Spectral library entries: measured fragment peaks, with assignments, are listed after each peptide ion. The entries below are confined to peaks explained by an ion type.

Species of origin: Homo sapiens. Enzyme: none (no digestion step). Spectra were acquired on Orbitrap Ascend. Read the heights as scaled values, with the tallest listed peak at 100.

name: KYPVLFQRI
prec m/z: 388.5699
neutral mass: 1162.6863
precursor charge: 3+
|| MZ || Int. || Annotation ||
|| 120.0808 || 100 || F immonium ||
|| 132.1018 || 8 || y(1) ||
|| 136.0758 || 95 || Y immonium ||
|| 292.1658 || 3 || b(2) ||
|| 360.1912 || 3 || internal YPV ||
|| 399.2340 || 3 || y(3)-17 ||
|| 416.2615 || 29 || y(3) ||
|| 460.2916 || 4 || a(4) ||
|| 488.2867 || 11 || b(4) ||
|| 563.3302 || 56 || y(4) ||
|| 601.3697 || 5 || b(5) ||
|| 676.4155 || 6 || y(5) ||
Certainty: 99%